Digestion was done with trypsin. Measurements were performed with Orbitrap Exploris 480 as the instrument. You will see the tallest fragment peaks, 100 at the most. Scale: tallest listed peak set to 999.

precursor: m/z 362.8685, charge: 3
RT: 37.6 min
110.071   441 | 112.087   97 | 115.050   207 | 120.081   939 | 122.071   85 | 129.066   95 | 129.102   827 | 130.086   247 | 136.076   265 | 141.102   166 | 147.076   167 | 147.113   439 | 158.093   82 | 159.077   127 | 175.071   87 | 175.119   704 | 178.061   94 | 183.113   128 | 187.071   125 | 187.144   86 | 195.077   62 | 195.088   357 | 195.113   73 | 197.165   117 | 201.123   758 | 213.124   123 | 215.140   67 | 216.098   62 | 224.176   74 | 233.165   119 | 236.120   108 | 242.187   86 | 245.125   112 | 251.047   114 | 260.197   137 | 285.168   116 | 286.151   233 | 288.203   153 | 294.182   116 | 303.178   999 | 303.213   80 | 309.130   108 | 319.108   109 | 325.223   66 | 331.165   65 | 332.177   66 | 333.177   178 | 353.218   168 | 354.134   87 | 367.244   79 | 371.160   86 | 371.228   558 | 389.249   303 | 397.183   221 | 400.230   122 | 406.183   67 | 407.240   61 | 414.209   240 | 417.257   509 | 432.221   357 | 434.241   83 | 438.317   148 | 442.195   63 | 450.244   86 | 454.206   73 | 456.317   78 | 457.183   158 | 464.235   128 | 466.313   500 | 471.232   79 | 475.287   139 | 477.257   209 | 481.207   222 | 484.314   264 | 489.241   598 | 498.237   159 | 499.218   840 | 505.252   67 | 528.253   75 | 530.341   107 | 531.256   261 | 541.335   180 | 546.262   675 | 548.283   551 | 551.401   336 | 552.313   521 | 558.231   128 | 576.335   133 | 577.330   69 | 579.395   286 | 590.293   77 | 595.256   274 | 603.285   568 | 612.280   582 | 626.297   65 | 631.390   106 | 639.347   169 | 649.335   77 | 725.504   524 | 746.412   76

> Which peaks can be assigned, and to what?
112.087 (immonium R-NH3); 158.093 (y1-NH3); 175.119 (y1); 224.176 (b2-H2O); 236.120 (y4-H2O^2+); 242.187 (b2); 245.125 (y4^2+); 285.168 (y2-H2O); 286.151 (y2-NH3); 303.178 (y2); 353.218 (b3-H2O); 371.228 (b3); 414.209 (y3-H2O); 432.221 (y3); 456.317 (a4); 471.232 (y4-H2O); 484.314 (b4); 489.241 (y4); 528.253 (y5-H2O); 541.335 (b5); 546.262 (y5); 603.285 (y6)

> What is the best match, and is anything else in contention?
#1 KIELGGGEQR (confidence 0.99)

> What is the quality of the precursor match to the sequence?
The expected m/z is 362.8683, making the error +0.7 ppm.